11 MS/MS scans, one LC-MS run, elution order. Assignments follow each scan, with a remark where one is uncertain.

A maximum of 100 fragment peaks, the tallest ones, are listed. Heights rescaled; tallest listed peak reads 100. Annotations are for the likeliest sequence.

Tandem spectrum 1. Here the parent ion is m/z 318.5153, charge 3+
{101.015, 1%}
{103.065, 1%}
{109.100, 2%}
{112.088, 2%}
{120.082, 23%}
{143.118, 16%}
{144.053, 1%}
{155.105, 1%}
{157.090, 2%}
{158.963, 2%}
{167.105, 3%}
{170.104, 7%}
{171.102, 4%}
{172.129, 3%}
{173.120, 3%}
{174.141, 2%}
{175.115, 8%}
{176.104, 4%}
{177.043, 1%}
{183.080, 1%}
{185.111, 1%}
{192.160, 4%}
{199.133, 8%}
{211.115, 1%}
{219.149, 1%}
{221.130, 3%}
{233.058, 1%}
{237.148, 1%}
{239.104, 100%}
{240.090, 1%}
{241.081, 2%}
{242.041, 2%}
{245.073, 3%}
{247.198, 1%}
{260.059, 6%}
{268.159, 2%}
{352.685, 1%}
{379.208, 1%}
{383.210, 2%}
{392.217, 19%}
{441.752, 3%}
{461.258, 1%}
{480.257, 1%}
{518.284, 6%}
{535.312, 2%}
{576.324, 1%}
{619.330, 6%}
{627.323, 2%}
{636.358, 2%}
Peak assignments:
m/z 120.082: imm F
m/z 392.217: y6²⁺
m/z 143.118: a2
m/z 518.284: y4-NH3
m/z 619.330: y5-NH3
m/z 441.752: y7²⁺
m/z 383.210: y6-H2O²⁺
m/z 535.312: y4
m/z 112.088: imm R-NH3
m/z 636.358: y5
m/z 268.159: y4²⁺
m/z 461.258: y3-NH3
Best match: AVFTGFRR, 0.90
Mods: none
Elemental formula: C44H68N14O10
Bond coverage: 4 of 7
Precursor neutral mass: 952.524 Da

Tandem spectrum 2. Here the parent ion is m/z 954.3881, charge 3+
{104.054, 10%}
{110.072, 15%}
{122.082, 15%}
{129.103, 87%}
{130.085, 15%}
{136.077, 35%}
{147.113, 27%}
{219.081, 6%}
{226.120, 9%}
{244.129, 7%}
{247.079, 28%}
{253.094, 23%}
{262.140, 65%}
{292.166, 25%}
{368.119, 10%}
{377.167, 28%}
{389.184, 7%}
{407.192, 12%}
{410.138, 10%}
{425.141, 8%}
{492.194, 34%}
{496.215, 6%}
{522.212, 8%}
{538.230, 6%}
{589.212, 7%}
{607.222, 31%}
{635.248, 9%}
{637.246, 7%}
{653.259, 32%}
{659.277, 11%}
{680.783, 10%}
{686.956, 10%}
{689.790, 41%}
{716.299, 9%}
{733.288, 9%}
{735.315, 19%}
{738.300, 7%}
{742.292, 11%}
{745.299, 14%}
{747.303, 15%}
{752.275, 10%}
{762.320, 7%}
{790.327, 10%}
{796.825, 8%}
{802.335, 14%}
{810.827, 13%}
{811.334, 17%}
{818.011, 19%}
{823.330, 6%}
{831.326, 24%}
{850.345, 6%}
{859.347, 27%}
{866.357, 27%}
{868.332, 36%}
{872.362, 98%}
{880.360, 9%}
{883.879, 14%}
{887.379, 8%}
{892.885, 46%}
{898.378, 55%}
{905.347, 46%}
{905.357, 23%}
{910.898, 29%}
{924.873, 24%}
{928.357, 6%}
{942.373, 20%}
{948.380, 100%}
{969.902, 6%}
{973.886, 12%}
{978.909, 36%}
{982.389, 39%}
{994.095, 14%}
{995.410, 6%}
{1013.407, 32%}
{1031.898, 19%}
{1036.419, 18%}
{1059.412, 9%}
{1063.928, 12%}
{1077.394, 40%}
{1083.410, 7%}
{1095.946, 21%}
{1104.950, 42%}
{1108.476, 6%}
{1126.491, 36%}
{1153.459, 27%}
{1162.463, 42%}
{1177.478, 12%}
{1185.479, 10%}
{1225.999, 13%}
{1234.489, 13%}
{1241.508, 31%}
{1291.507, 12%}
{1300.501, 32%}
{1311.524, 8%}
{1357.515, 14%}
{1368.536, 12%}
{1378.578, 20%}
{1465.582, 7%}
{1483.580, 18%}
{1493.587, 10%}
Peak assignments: nothing assigned
Best match: unassigned
Precursor neutral mass: 2860.142 Da

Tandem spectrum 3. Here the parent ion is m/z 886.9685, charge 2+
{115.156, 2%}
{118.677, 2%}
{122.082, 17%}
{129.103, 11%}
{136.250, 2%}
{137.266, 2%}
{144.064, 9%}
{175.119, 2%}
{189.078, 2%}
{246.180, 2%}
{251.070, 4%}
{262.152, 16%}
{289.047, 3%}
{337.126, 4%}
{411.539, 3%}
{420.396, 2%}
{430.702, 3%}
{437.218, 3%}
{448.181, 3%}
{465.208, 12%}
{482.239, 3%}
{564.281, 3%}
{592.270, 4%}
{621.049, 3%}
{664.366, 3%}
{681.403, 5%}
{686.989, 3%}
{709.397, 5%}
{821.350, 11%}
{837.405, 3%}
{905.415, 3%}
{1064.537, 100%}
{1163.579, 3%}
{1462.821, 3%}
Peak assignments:
m/z 1064.537: y9
m/z 262.152: y2
m/z 709.397: b7
m/z 681.403: a7
m/z 592.270: y5
m/z 175.119: y1
Best match: KVGPNNVPYIVTNDSR, 0.90
Mods: none
Elemental formula: C77H125N23O25
Bond coverage: 4 of 15
Precursor neutral mass: 1771.922 Da

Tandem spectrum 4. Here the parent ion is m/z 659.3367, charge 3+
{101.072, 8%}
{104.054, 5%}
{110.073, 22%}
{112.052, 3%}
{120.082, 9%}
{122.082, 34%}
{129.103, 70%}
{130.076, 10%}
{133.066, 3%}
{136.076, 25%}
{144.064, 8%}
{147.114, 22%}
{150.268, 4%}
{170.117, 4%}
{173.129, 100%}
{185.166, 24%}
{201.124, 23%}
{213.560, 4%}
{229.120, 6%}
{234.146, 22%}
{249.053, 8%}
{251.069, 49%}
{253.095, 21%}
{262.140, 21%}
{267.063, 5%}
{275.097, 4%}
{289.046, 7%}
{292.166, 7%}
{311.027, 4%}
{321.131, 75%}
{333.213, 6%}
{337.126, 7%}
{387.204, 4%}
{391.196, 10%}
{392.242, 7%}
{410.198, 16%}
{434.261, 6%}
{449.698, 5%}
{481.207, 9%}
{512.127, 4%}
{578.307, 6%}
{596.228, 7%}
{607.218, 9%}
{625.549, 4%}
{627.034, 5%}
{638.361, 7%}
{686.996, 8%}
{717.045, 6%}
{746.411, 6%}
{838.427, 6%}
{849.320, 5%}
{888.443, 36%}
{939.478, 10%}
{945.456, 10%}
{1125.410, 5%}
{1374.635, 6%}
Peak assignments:
m/z 173.129: a2
m/z 129.103: y1-H2O
m/z 888.443: y16²⁺
m/z 201.124: b2
m/z 147.114: y1
m/z 110.073: imm H
m/z 234.146: y2
m/z 939.478: y9
m/z 481.207: int DDLH
m/z 120.082: imm F
m/z 638.361: y6
m/z 333.213: y3
m/z 434.261: y4
m/z 838.427: y8
Best match: TVDDLHDKLTAEGFTVSK, 0.90
Mods: none
Elemental formula: C86H138N22O31
Bond coverage: 8 of 17
Precursor neutral mass: 1974.988 Da

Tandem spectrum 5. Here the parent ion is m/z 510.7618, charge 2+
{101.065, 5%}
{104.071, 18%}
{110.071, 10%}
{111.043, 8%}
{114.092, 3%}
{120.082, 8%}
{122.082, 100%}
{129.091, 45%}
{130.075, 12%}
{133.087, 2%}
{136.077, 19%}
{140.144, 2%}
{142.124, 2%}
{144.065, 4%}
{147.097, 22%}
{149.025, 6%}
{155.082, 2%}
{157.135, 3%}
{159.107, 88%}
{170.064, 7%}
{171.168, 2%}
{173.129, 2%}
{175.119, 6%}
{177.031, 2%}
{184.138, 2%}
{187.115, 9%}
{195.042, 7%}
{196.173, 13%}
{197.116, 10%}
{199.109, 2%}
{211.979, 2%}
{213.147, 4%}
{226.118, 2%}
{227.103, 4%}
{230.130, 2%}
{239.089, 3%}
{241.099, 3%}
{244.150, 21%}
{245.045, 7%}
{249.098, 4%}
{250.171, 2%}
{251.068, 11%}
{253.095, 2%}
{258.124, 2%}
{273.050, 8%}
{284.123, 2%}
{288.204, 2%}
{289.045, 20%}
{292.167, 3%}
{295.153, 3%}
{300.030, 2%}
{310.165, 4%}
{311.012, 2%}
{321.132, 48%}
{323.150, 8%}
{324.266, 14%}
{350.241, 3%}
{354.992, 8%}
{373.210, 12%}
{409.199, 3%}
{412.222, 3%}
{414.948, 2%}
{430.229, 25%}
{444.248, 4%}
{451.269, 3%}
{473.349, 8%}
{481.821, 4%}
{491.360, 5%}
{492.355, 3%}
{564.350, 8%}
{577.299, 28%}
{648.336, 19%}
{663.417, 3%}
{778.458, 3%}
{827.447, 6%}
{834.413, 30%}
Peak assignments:
m/z 834.413: y7
m/z 577.299: y5
m/z 430.229: y4
m/z 648.336: y6
m/z 373.210: y3
m/z 120.082: imm F
m/z 409.199: y7-NH3²⁺
m/z 412.222: y4-H2O
Best match: SVWAFGPEK, 0.80
Precursor neutral mass: 1019.509 Da

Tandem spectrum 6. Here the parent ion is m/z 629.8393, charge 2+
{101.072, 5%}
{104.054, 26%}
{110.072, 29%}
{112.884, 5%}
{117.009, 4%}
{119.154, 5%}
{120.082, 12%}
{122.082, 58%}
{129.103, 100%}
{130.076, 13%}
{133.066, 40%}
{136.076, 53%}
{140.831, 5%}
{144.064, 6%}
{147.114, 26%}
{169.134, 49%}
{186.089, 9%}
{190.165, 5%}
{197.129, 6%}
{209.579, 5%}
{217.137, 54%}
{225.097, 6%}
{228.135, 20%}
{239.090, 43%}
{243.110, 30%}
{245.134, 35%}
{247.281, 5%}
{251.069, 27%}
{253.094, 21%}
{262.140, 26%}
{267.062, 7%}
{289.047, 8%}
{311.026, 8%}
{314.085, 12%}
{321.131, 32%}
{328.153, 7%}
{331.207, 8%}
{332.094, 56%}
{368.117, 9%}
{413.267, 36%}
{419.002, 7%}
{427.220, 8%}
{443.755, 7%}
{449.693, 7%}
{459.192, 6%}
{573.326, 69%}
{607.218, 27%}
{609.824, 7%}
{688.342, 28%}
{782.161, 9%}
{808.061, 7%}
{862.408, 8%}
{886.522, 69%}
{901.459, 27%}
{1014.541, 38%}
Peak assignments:
m/z 129.103: y1-H2O
m/z 573.326: y5
m/z 217.137: a2
m/z 1014.541: y9
m/z 245.134: b2
m/z 688.342: y6
m/z 901.459: y8
m/z 147.114: y1
m/z 104.054: imm M
m/z 427.220: int PTEV
m/z 328.153: int PTE
Best match: LMLNVDPTEVK, 0.85
Mods: none
Elemental formula: C55H95N13O18S
Bond coverage: 5 of 10
Precursor neutral mass: 1257.664 Da

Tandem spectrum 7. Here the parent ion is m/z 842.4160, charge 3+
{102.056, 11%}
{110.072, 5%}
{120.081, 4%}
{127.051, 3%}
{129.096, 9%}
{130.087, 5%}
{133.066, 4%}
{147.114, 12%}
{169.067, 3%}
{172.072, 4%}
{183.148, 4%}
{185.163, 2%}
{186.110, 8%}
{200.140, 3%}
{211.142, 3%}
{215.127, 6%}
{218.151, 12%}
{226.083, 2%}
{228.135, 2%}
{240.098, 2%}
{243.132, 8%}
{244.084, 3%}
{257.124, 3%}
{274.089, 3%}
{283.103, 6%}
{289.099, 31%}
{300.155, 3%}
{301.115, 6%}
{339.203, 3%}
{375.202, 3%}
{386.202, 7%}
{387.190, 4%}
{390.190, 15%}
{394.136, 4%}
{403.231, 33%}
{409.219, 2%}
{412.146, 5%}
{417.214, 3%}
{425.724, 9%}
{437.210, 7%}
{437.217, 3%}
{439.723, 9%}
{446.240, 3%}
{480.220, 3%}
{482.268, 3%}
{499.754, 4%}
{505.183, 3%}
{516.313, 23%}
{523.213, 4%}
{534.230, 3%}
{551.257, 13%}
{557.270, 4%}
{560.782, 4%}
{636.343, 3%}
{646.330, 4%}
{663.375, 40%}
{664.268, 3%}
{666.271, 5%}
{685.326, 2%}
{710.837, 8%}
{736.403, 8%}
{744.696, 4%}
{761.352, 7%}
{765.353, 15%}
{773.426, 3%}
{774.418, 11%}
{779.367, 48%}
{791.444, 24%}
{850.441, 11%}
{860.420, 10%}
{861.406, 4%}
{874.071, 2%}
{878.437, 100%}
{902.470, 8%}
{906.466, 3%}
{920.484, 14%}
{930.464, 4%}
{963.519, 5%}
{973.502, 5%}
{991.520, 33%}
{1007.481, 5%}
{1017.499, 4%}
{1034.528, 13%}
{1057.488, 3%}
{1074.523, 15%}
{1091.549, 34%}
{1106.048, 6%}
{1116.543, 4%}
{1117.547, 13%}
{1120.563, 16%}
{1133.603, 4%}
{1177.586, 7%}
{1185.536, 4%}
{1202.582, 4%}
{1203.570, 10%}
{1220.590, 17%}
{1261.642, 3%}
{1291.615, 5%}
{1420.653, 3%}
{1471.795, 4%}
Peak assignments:
m/z 878.437: b7
m/z 991.520: b8
m/z 765.353: b6
m/z 147.114: y1
m/z 102.056: imm E
m/z 850.441: a7
m/z 860.420: b7-H2O
m/z 439.723: b7²⁺
m/z 973.502: b8-H2O
m/z 130.087: y1-NH3
m/z 963.519: a8
m/z 1116.543: b19-H2O²⁺
m/z 861.406: b7-NH3
m/z 387.190: y3-H2O
m/z 1261.642: y11
Best match: DYEQTKILSWEQEVGKVSEEK, 0.40
Precursor neutral mass: 2524.226 Da

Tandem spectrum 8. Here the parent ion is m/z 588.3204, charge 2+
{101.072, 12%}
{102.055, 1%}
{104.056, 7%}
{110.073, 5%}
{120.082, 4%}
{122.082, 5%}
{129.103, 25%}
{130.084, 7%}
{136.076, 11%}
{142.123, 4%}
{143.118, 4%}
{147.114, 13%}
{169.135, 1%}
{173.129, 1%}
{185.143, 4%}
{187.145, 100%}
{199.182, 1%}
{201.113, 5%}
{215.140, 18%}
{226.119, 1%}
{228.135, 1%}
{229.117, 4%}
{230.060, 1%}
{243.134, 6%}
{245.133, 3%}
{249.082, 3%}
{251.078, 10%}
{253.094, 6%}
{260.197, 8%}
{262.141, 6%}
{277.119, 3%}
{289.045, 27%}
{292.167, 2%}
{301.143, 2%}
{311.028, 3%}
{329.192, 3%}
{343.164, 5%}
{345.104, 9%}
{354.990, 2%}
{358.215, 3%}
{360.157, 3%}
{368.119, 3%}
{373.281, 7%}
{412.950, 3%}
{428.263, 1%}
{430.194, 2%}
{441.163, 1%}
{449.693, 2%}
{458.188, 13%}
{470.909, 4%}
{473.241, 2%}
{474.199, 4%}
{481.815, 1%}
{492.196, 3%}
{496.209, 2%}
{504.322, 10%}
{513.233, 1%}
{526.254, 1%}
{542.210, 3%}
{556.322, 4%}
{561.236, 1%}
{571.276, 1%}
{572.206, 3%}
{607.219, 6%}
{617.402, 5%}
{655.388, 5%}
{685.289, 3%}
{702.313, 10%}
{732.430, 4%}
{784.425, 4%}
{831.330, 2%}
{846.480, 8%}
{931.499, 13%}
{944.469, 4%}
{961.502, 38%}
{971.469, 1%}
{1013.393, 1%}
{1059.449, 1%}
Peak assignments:
m/z 129.103: y1-H2O
m/z 147.114: y1
m/z 931.499: y8-NH3
m/z 504.322: y4
m/z 260.197: y2
m/z 373.281: y3
m/z 130.084: y1-NH3
m/z 617.402: y5
m/z 732.430: y6
m/z 542.210: b5-NH3
m/z 228.135: b2
m/z 102.055: imm E
Best match: NLESDIMLLK, 0.90
Mods: none
Elemental formula: C51H90N12O17S
Bond coverage: 7 of 9
Precursor neutral mass: 1174.626 Da

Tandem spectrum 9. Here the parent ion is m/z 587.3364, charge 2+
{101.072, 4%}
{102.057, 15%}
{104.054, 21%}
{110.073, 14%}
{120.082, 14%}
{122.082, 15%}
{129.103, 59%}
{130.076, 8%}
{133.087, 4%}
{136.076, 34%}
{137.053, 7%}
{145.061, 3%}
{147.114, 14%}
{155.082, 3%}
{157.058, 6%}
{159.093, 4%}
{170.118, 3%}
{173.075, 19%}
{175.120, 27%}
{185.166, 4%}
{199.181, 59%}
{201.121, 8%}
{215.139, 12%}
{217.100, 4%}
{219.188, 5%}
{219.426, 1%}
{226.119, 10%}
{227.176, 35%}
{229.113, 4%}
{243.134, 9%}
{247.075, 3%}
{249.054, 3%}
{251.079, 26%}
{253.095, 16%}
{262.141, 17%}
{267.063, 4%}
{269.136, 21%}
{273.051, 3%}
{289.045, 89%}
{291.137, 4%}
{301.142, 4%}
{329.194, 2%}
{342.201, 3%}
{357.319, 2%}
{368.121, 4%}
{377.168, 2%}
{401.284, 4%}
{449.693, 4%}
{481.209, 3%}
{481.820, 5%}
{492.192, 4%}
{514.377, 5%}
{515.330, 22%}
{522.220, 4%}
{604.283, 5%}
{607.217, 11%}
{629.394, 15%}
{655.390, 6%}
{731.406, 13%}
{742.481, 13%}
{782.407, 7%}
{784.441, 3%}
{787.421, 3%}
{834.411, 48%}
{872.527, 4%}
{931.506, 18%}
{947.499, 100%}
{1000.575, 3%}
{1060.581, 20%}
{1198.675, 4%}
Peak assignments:
m/z 947.499: y8
m/z 199.181: a2
m/z 834.411: y7
m/z 227.176: b2
m/z 175.120: y1
m/z 515.330: y4
m/z 1060.581: y9
m/z 731.406: y6
m/z 101.072: imm Q
Best match: ILLCTDVLQR, 0.90
Mods: none
Elemental formula: C51H92N14O15S
Bond coverage: 6 of 9
Precursor neutral mass: 1172.658 Da
Another precursor seems to contribute: GDEELDILIR [z=2] - y3 401.284, y5 629.394, y6 742.481, y8 1000.575

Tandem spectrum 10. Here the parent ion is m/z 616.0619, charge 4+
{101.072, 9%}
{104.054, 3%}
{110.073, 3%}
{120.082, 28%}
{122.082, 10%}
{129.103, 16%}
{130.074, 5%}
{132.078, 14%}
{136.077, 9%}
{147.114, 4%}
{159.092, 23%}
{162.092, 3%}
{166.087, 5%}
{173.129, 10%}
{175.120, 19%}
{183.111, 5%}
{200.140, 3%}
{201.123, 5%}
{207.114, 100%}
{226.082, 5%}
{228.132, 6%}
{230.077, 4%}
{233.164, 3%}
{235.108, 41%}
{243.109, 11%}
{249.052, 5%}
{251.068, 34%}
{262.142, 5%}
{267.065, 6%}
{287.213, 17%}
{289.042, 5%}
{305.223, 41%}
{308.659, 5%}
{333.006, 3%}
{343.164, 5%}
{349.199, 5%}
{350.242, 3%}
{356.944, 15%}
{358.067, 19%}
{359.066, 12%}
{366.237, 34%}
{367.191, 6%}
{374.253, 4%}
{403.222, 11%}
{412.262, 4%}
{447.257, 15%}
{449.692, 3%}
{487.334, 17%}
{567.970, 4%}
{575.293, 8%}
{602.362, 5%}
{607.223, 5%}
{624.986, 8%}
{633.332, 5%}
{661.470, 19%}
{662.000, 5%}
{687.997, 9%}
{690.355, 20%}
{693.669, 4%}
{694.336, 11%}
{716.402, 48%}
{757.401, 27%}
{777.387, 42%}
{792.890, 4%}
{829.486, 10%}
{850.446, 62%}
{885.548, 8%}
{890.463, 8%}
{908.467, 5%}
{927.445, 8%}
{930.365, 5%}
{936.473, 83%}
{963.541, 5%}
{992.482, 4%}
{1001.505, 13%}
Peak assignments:
m/z 207.114: a2
m/z 936.473: y16²⁺
m/z 850.446: y14²⁺
m/z 716.402: y6
m/z 235.108: b2
m/z 120.082: imm F
m/z 757.401: y13²⁺
m/z 159.092: imm W
m/z 175.120: y1
m/z 487.334: y4
m/z 243.109: int NQ
m/z 829.486: y7
m/z 101.072: imm Q
m/z 228.132: int IN
m/z 602.362: y5
m/z 343.164: int IND
m/z 374.253: y3
m/z 230.077: int ND
m/z 200.140: int AK
Best match: SFINQGDWGNREDLINDLAKR, 0.99
Mods: none
Elemental formula: C106H165N33O35
Bond coverage: 10 of 20
Precursor neutral mass: 2460.218 Da

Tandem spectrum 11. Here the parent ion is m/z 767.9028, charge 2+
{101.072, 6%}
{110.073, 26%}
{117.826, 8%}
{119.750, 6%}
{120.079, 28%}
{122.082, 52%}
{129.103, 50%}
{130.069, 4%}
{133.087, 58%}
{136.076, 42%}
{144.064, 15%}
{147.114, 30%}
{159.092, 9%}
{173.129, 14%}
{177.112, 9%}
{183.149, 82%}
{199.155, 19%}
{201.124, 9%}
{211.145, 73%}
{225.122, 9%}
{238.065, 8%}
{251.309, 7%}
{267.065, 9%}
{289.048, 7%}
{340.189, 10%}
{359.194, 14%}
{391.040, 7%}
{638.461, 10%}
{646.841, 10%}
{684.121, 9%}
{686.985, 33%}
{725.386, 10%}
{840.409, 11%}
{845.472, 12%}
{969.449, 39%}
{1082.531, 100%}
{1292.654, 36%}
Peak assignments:
m/z 1082.531: y10
m/z 129.103: y1-H2O
m/z 136.076: imm Y
m/z 969.449: y9
m/z 1292.654: y12
m/z 147.114: y1
m/z 840.409: y8
m/z 340.189: b3
m/z 646.841: y12²⁺
m/z 725.386: y7
m/z 225.122: b2-H2O
Best match: [Acetyl]-SIPIIEDSGTGYLK, 0.95
Mods: acetylation on the N-terminus
Elemental formula: C69H111N15O24
Bond coverage: 7 of 13
Precursor neutral mass: 1533.791 Da

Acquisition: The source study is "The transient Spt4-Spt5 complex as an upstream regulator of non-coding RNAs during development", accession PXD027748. Sample species: Paramecium tetraurelia. Anti-FLAG M2 agarose immunoprecipitation from whole-cell lysates, glycine or 3xFLAG peptide elution; TCEP reduction, MMTS blocking, trypsin digestion; nanoACQUITY RP-18 nano-LC, 160 min ACN gradient, Q Exactive data-dependent MS/MS. The sample: material: whole-cell extract; time: beginning of sexual cycle (meiosis); medium: WGP medium, then starved; extract: anti-FLAG immunoprecipitate. Digest: trypsin. The mass spectrometer was Q Exactive.